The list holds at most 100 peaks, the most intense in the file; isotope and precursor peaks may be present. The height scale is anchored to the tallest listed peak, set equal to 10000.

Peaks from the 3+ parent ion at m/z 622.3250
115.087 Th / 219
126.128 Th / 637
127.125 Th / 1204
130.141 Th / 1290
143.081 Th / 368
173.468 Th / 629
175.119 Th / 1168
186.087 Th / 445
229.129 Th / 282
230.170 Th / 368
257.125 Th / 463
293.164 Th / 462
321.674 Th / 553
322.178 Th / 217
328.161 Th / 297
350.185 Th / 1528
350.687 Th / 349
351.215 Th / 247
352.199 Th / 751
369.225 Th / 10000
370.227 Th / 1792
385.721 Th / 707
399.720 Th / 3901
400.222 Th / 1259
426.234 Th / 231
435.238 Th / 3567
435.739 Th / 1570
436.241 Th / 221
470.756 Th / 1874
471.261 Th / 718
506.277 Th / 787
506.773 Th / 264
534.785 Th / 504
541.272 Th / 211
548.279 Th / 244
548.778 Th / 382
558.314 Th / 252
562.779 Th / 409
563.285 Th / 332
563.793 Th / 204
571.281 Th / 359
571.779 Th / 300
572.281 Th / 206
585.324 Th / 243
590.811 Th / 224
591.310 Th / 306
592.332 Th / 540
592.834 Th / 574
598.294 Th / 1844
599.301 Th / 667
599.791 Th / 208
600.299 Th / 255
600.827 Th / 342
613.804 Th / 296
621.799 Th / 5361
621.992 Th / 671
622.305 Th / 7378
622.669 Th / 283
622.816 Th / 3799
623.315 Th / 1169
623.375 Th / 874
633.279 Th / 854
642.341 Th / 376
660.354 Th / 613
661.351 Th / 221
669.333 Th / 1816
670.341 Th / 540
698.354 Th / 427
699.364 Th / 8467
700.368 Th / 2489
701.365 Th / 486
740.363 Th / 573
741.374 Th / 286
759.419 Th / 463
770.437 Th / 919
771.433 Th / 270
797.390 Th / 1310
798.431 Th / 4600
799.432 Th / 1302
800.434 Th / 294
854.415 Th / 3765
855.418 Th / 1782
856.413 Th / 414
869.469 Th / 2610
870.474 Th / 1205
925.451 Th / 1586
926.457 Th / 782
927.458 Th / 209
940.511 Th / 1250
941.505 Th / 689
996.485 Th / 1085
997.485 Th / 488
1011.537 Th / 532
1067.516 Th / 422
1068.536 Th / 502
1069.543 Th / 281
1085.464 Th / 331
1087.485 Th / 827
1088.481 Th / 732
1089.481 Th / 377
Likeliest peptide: [+229.1629]-GPSGGGGVAAAGGAAGGDPPR, 90%
Mods: a TMT 6/10/11-plex tag on the N-terminus
Formula: C74[13C]4H126N25[15N]O27
Calculated monoisotopic mass: 1863.9390 Da
Share of listed intensity explained: 54%
Cleavages seen: 14 of 20
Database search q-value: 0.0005
Protein match: Presenilin (CHLRE_02g078858v5, A0A2K3E0E4)
Position in protein: 535-555
Protein's organism: Chlamydomonas reinhardtii
Precursor neutral mass: 1863.953 Da
Order not shown by the fragments: G1-G5, G17-D18
Fragment matches:
y3 369.225
b7 699.364
b8 798.431
y10 854.415
b9 869.469
b7 13C 700.368
y6 598.294
y7 669.333
y3 13C 370.227
y10 13C 855.418
y11 925.451
y9 797.390
b8 13C 799.432
reporter ion 130.141
b10 940.511
b9 13C 870.474
reporter ion 127.125
y1 175.119
y12 996.485
a8 770.437
y11 13C 926.457
y3-NH3 352.199
y6 13C 599.301
reporter ion 126.128
y8 740.363
y7 13C 670.341
b11 1011.537
y12 13C 997.485
b7 13C2 701.365
internal AAGG 257.125
internal AGG 186.087
y13 1067.516
b6 642.341
internal AA 143.081
whole tag 230.170
b8 13C2 800.434
y6 13C2 600.299
y3-H2O 351.215
b5 585.324
internal AA-CO 115.087
y5 541.272
y11 13C2 927.458

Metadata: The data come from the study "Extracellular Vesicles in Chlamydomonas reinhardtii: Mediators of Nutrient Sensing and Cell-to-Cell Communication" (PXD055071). Material from Chlamydomonas reinhardtii was analysed. The sample: material: extracellular vesicles from culture medium. Digestion of the proteins employed trypsin. Data were collected with HCD fragmentation on Orbitrap Fusion.